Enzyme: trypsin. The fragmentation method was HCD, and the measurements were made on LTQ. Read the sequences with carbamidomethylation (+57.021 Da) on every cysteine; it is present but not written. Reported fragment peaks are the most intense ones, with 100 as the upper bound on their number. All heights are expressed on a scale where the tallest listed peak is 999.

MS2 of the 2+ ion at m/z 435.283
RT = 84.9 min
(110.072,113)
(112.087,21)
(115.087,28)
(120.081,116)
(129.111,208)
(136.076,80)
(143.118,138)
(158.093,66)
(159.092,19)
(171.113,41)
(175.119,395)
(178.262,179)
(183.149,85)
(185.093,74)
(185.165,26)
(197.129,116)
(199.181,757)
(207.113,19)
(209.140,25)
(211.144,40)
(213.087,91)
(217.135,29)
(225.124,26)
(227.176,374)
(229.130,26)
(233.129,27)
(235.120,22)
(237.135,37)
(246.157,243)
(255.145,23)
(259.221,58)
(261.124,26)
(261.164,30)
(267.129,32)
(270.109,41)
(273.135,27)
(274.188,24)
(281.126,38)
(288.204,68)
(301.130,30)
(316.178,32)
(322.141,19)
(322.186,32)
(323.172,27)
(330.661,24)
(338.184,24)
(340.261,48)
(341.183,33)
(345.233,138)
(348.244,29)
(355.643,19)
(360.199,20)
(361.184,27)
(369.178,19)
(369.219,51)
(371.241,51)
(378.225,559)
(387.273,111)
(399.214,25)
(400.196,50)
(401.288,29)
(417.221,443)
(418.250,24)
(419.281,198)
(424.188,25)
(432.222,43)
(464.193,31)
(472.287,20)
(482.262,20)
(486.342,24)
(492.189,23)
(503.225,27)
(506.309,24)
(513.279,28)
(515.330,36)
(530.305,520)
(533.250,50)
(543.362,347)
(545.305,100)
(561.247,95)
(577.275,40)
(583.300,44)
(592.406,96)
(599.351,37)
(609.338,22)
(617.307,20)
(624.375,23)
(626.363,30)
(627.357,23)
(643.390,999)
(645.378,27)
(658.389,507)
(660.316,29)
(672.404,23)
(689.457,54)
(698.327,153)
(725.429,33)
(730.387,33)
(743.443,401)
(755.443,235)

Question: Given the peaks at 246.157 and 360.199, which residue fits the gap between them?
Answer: The distance between the peaks is 114.042, which fits the residue mass of asparagine (N), 114.043.

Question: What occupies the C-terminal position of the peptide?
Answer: Arginine [R].

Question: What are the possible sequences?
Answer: LIIIGNAR
Certainty: 99%

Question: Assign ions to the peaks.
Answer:
m/z 175.12: y1
m/z 246.16: y2
m/z 360.20: y3
m/z 417.22: y4
m/z 530.31: y5
m/z 643.39: y6
m/z 227.18: b2
m/z 340.26: b3
m/z 158.09: y1-NH3
m/z 229.13: y2-NH3
m/z 399.21: y4-H2O
m/z 400.20: y4-NH3
m/z 513.28: y5-NH3
m/z 626.36: y6-NH3
m/z 199.18: a2
m/z 112.09: imm(R-NH3)